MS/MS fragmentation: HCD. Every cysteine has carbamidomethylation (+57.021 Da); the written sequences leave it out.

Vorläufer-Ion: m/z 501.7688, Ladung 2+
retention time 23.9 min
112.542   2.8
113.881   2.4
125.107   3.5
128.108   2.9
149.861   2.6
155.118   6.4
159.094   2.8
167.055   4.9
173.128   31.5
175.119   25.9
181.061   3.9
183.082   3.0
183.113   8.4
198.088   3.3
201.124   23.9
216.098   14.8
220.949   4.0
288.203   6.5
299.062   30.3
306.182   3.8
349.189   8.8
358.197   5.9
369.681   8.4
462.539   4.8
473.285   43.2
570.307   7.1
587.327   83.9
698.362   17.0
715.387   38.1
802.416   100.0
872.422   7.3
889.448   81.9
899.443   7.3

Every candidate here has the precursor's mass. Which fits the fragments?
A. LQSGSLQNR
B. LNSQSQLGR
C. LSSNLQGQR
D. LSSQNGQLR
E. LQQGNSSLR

It is D, LSSQNGQLR. A count of matched b and y ions gives 2 for A, 3 for B, 6 for C, 9 for D and 3 for E.

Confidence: 0.99
Assigned peaks: a2+ 173.128, y1+ 175.119, b2-H2O+ 183.113, internal SQ-H2O 198.088, b2+ 201.124, internal SQ 216.098, y2+ 288.203, y6++ 358.197, y4+ 473.285, y5-NH3+ 570.307, y5+ 587.327, y6-NH3+ 698.362, y6+ 715.387, y7+ 802.416, y8-NH3+ 872.422, y8+ 889.448